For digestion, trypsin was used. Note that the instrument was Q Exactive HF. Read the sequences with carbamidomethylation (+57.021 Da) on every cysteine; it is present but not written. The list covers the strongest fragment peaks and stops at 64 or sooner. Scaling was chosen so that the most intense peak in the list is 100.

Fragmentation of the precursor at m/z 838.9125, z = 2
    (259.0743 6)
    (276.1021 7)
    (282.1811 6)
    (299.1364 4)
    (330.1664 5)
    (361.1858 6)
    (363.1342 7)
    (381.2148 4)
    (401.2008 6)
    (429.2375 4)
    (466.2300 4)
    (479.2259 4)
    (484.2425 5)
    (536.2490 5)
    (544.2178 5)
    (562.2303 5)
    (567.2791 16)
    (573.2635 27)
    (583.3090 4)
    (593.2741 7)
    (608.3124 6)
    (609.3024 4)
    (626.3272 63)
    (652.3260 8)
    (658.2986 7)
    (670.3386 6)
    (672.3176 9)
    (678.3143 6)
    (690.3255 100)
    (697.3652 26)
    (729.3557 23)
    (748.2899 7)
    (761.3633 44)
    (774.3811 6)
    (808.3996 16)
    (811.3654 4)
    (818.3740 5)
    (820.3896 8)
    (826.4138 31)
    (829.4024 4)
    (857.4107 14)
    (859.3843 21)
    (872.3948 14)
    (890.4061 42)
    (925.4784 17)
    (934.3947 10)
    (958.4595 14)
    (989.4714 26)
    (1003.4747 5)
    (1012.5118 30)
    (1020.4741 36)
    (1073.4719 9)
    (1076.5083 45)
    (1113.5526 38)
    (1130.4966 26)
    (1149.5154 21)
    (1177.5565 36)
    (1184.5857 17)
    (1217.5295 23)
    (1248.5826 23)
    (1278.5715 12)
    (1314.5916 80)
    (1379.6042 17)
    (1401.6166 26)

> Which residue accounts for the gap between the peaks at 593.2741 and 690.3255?
Peak-to-peak difference 97.0514; matches proline (P), residue mass 97.0528.

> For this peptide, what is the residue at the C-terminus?
Lysine [K].

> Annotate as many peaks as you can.
y(7) (690.33), y(7)-CH4SO (626.33), y(11) (1076.51), y(8) (761.36), y(9) (890.41), y(12)-CH4SO (1113.55), y(12) (1177.56), y(11)-CH4SO (1012.51), y(8)-CH4SO (697.37), y(10) (989.47), y(13) (1248.58), y(10)-CH4SO (925.48), y(9)-H2O (872.39), y(6) (593.27), b(7)-H2O (670.34), internal SLEA (401.20), b(3)-H2O (282.18), internal SLE (330.17), internal PGGGM(+15.99)Q (544.22), y(5) (536.25), b(6)-H2O (583.31), b(4) (429.24), y(4) (479.23)

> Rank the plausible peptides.
- VSLEATSVEAPGGGM(+15.99)QK - 0.99